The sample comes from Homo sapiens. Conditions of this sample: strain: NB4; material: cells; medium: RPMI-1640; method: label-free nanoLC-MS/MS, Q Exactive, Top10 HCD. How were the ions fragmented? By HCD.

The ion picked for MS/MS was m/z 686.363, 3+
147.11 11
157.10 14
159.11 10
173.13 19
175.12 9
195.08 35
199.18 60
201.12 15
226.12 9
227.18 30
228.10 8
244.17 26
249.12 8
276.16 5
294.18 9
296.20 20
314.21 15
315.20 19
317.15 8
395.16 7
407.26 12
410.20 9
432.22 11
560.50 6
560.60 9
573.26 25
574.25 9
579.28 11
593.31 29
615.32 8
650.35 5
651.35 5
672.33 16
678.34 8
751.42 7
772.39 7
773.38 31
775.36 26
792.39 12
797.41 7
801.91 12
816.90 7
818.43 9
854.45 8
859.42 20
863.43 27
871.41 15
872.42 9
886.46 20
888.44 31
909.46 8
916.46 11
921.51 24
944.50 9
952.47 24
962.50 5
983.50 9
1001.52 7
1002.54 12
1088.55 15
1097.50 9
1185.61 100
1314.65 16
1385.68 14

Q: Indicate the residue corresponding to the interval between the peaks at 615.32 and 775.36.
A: The separation is 160.04, consistent with cysteine (C) with carbamidomethylation at residue mass 160.03.

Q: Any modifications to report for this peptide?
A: Yes, carbamidomethylation on C14.

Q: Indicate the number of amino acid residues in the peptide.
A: Its length is 19 residues.

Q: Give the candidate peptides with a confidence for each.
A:
#1 LLSLSSAAEPSILC[Carbamidomethyl]YHPAK (confidence 99%)

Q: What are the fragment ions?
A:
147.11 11 y1
157.10 14 n/a
159.11 10 n/a
173.13 19 n/a
175.12 9 n/a
195.08 35 n/a
199.18 60 a2
201.12 15 y2-NH3
226.12 9 n/a
227.18 30 b2
228.10 8 n/a
244.17 26 n/a
249.12 8 n/a
276.16 5 n/a
294.18 9 n/a
296.20 20 b3-H2O
314.21 15 b3
315.20 19 y3
317.15 8 SSAA internal
395.16 7 n/a
407.26 12 n/a
410.20 9 n/a
432.22 11 n/a
560.50 6 n/a
560.60 9 n/a
573.26 25 n/a
574.25 9 n/a
579.28 11 n/a
593.31 29 y10++
615.32 8 y5
650.35 5 n/a
651.35 5 n/a
672.33 16 n/a
678.34 8 n/a
751.42 7 n/a
772.39 7 y14++
773.38 31 n/a
775.36 26 y6
792.39 12 n/a
797.41 7 n/a
801.91 12 n/a
816.90 7 n/a
818.43 9 n/a
854.45 8 b9-H2O
859.42 20 n/a
863.43 27 y16-H2O++
871.41 15 y7-NH3
872.42 9 n/a
886.46 20 n/a
888.44 31 y7
909.46 8 n/a
916.46 11 n/a
921.51 24 n/a
944.50 9 n/a
952.47 24 n/a
962.50 5 n/a
983.50 9 n/a
1001.52 7 y8
1002.54 12 n/a
1088.55 15 y9
1097.50 9 n/a
1185.61 100 y10
1314.65 16 y11
1385.68 14 y12

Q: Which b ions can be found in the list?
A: b2 and b3.

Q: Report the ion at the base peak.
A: At m/z 1185.61: y10, corresponding to the last 10 residues (PSILCYHPAK), charge 1+.

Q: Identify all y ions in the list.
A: y1, y3, y5, y6, y7, y8, y9, y10, y11, y12 and y14.

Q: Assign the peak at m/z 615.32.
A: The m/z 615.32 peak is y5, meaning the last 5 residues (YHPAK), charge 1+.